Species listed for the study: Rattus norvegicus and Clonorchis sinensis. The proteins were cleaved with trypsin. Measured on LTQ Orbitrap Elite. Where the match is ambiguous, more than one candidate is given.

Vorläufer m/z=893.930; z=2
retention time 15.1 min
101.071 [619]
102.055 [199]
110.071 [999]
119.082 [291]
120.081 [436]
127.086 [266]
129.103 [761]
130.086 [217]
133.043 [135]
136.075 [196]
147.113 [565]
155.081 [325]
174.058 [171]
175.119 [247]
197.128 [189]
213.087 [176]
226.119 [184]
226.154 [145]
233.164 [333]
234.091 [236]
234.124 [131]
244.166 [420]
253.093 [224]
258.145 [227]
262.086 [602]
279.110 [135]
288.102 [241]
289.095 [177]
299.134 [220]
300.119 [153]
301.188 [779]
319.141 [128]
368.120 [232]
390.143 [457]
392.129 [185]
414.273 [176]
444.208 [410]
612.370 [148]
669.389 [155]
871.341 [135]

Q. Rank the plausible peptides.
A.
- TC(cam)QIHDDFTGPTLGPK (0.99)

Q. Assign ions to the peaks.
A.
147.113: y1
244.166: y2
301.188: y3
414.273: y4
612.370: y6
669.389: y7
262.086: b2
390.143: b3
129.103: y1-18
130.086: y1-17
226.154: y2-18
234.091: a2
127.086: GP-28 internal
155.081: GP internal
253.093: HD internal
289.095: C(cam)Q internal
368.120: HDD internal
101.071: Q immonium
110.071: H immonium
120.081: F immonium
133.043: C(cam) immonium